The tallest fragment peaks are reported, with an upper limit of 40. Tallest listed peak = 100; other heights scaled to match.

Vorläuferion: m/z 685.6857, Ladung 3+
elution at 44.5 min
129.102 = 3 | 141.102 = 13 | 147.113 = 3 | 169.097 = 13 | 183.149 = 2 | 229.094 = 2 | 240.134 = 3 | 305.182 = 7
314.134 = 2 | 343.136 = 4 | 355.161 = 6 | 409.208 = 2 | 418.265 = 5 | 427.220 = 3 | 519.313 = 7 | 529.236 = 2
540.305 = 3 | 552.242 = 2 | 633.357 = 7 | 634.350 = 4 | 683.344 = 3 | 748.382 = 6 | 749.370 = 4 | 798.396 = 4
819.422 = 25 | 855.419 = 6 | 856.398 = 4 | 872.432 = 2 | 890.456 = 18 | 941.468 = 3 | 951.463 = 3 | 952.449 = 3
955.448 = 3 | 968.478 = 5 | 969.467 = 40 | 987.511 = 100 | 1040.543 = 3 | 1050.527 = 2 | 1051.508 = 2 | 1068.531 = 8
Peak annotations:
| m/z | ion |
|---|---|
| 129.102 | y1-H2O |
| 141.102 | internal PA-CO |
| 147.113 | y1 |
| 169.097 | internal PA |
| 183.149 | a2 |
| 229.094 | internal GGN |
| 240.134 | internal PAA |
| 305.182 | y3 |
| 314.134 | internal PN[Deamidated]T |
| 355.161 | internal PAAD |
| 409.208 | b4-H2O |
| 418.265 | y4 |
| 427.220 | b4 |
| 519.313 | y5 |
| 540.305 | b5 |
| 633.357 | y6 |
| 748.382 | y7 |
| 749.370 | y17-H2O++ |
| 798.396 | b9 |
| 819.422 | y8 |
| 855.419 | b10 |
| 890.456 | y9 |
| 941.468 | a11 |
| 969.467 | b11 |
| 987.511 | y10 |
| 1040.543 | a12 |
| 1050.527 | b12-H2O |
| 1051.508 | b12-NH3 |
| 1068.531 | b12 |
Candidate: LPN[Deamidated]TLSGGGGNVPAADNTLGTK
Assignment confidence: 0.90
Elemental formula: C86H143N25O33; Calculated monoisotopic mass: 2054.0280 Da; Error: +3.5 ppm; Bonds covered: 14 of 21; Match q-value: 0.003; Stretches of unproven order: L1-T4, S6-G9, G20-T21

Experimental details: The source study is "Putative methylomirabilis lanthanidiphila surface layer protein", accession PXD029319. The analysed material came from Candidatus Methylomirabilis lanthanidiphila. The sample: material: enriched S-layer patches from bioreactor enrichment culture; medium: nitrite mineral medium with methane; extract: S-layer enrichment (SDS boiling, ultracentrifugation). Peptides were generated by digestion with trypsin. Spectra from Q Exactive.